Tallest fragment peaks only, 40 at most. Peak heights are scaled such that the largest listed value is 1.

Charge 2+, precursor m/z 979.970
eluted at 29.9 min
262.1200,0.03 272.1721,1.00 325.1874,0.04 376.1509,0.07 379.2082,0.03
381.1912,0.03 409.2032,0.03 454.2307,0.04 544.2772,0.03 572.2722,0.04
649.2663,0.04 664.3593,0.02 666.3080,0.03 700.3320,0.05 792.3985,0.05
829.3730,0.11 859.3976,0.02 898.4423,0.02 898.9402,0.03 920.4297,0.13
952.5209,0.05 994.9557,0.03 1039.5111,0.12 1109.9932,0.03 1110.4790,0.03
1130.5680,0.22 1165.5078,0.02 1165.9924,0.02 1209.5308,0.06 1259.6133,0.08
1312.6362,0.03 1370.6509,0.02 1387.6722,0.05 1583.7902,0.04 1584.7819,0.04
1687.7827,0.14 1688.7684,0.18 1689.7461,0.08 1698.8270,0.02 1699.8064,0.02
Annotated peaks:
- 272.1721: y2
- 1130.5680: y9
- 1687.7827: b14
- 920.4297: y7
- 1039.5111: b9
- 829.3730: b7
- 1259.6133: y10
- 376.1509: b3
- 792.3985: y13^2+
- 700.3320: b6
- 1387.6722: y11
- 572.2722: b5
- 649.2663: internal PC(+57.02)YLD
- 325.1874: internal PVQ
- 454.2307: internal PVQE
- 1584.7819: y13 M+1
- 1583.7902: y13
- 544.2772: a5
- 666.3080: internal PDPVQE
- 898.9402: y15^2+ M+1
- 898.4423: y15^2+
- 1370.6509: y11-17
- 1698.8270: y14
Shortlist:
- YPDPVQEPIPC(+57.02)YLDPR (prob. 99%)
Modified residues: carbamidomethylation on C11
Calculated monoisotopic mass: 1957.9244 Da
Explained intensity: 77%
Backbone bonds with an ion: 8 of 15
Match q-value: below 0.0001
Protein match: Immunity MXAN-0049 protein domain-containing protein (MXAN_2099, Q1DAJ6)
Observed mass: 1957.925 Da

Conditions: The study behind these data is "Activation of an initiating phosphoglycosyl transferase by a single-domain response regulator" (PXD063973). The analysed material came from Myxococcus xanthus DK 1622. The sample: strain: DK1622 background; material: cells. The protein sample was treated with trypsin for digestion. Fragmentation by HCD; spectra measured on Orbitrap Exploris 480.